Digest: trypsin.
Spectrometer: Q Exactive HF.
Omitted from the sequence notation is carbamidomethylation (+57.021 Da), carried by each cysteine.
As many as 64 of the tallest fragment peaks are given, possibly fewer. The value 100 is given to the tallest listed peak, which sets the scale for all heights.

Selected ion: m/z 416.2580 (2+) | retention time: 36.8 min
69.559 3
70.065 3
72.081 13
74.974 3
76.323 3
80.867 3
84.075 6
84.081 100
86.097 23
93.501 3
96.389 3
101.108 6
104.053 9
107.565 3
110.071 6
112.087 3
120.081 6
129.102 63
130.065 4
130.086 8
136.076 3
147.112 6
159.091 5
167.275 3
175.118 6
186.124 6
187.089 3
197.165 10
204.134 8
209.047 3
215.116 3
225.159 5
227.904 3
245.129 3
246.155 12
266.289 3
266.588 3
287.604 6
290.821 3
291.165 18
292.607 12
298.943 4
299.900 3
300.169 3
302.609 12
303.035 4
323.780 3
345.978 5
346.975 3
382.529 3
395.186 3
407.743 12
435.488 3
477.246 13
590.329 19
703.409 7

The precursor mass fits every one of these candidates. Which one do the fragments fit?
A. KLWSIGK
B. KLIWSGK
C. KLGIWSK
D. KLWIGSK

Selected: B, KLIWSGK.

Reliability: high
Matched peaks:
immonium K-NH3: 84.081
immonium L/I: 86.097
a(1): 101.108
y(1)-H2O: 129.102
y(1)-NH3: 130.086
y(1): 147.112
immonium W: 159.091
y(2)-H2O: 186.124
y(2): 204.134
b(2)-NH3: 225.159
y(3): 291.165
precursor-NH3^2: 407.743
y(4): 477.246
y(5): 590.329
y(6): 703.409